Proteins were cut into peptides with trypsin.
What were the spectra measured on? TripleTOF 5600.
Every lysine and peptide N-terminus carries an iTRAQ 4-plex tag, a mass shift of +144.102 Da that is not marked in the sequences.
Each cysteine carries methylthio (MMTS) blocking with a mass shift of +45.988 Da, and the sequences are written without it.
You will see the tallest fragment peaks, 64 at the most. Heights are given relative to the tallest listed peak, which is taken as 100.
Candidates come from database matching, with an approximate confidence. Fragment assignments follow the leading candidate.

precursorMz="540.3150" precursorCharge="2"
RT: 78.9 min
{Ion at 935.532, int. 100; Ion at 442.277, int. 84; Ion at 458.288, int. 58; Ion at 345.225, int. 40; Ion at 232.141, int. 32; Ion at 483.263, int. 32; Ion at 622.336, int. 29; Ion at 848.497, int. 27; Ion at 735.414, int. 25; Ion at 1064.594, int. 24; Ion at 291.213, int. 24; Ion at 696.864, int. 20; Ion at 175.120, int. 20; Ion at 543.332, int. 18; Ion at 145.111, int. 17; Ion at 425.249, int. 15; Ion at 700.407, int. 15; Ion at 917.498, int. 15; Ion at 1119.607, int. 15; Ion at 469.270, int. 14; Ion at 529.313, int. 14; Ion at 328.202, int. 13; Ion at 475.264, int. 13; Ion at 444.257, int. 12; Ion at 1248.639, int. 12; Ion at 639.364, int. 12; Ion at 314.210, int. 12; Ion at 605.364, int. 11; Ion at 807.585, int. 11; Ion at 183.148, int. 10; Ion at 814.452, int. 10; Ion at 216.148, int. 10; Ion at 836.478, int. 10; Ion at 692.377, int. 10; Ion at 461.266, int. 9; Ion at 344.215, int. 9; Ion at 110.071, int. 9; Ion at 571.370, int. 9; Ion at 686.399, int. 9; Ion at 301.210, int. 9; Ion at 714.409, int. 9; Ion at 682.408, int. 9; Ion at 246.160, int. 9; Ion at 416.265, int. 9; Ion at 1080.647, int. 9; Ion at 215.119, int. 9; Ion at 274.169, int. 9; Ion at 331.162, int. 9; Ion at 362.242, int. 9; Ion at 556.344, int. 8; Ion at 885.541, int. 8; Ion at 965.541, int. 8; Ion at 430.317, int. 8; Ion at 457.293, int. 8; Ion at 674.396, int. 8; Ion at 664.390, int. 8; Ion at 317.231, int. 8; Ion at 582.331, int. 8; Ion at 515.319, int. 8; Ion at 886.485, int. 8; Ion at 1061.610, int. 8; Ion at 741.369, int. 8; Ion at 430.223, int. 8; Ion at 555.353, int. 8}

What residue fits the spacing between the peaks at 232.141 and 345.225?
The gap amounts to 113.084; the matching residue is leucine or isoleucine (L/I) at residue mass 113.084.

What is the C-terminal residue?
Arginine (R)

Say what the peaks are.
145.11: tag ion | 175.12: y1 | 232.14: b1 | 317.23: a2 | 345.23: b2 | 430.32: a3 | 475.26: y4 | 622.34: y5 | 674.40: b5-H2O | 735.41: y6 | 848.50: y7

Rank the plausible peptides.
SLLFSNVR
Confidence in the match: 0.99

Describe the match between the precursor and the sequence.
The m/z should be 540.3201 in theory, so the error is -9.5 ppm.